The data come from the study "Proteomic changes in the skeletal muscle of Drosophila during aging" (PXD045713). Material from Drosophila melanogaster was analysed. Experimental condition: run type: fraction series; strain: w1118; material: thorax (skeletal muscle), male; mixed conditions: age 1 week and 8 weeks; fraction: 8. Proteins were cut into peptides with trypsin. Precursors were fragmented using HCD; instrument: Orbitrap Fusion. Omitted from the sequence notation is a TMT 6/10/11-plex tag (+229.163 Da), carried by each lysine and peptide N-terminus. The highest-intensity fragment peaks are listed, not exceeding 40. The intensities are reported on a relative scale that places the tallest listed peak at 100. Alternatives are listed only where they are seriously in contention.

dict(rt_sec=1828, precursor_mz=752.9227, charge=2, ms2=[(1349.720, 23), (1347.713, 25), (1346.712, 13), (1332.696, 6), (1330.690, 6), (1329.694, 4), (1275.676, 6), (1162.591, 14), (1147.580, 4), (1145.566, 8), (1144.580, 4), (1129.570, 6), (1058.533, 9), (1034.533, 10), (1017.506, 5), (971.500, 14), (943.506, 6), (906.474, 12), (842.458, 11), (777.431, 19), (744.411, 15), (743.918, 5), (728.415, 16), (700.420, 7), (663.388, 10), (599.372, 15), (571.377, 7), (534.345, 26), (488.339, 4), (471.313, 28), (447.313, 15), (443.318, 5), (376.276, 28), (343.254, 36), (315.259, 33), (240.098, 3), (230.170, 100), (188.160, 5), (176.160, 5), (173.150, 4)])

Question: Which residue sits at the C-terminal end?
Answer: K, that is, lysine.

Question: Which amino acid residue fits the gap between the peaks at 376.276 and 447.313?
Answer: The gap equals 71.037 and corresponds to alanine (A), which has a residue mass of 71.037.

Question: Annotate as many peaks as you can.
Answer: 230.17 (tag ion) | 315.26 (a1+) | 343.25 (b1+) | 376.28 (y1+) | 443.32 (a2+) | 447.31 (y2+) | 471.31 (b2+) | 534.35 (y3+) | 571.38 (a3+) | 599.37 (b3+) | 663.39 (y4+) | 700.42 (a4+) | 728.42 (b4+) | 743.92 (precursor-H2O++) | 744.41 (precursor-NH3++) | 777.43 (y5+) | 842.46 (b5+) | 906.47 (y6+) | 943.51 (a6+) | 971.50 (b6+) | 1017.51 (y7-NH3+) | 1034.53 (y7+) | 1058.53 (b7+) | 1129.57 (b8+) | 1144.58 (y8-H2O+) | 1145.57 (y8-NH3+) | 1162.59 (y8+)

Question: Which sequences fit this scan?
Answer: IQQENESAK, probability 0.99

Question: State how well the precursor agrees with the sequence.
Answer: Computed m/z 752.9222, giving +0.7 ppm error.